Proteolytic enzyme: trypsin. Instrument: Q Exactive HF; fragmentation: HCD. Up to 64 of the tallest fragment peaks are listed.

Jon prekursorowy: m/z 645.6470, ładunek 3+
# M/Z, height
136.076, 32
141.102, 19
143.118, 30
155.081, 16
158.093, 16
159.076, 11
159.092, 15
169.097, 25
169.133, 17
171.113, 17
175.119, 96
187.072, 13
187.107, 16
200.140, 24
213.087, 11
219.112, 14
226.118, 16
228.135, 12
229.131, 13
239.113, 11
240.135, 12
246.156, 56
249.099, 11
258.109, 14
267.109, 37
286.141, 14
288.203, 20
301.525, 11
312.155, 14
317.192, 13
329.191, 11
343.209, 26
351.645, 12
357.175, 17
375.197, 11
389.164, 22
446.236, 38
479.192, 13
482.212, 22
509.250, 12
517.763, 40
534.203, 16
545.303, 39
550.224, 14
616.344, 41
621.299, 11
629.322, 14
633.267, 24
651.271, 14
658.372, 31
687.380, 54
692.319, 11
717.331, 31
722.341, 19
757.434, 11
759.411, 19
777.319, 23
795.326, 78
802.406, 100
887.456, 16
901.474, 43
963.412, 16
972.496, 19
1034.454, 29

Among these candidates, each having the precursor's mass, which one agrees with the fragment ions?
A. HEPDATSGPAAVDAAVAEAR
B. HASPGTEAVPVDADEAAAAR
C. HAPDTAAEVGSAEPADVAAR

A fits best.

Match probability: 99%
Fragment matches: y1 +R 175.119, y2 +A 246.156, y3 +E 375.197, y4 +A 446.236, y5 +V 545.303, y6 +A 616.344, y7 +A 687.380, y8 +D 802.406, y9 +V 901.474, b2 +HE 267.109, b4 +PD 479.192, b5 +A 550.224, b6 +T 651.271, b8 +SG 795.326, b10 +PA 963.412, b10(2+) 482.212, b11 +A 1034.454, y1-17 158.093, y2-17 229.131, b2-18 249.099, b6-18 633.267, b8-18 777.319, b8-18(2+) 389.164, a2 239.113, internal PA-28 141.102, internal AV-28 143.118, internal GP 155.081, internal DA-28 159.076, internal PA 169.097, internal AV 171.113, internal DA 187.072, internal PD 213.087, internal GPA 226.118, internal PAA 240.135, internal DAA 258.109, internal AVD 286.141, internal AAVD 357.175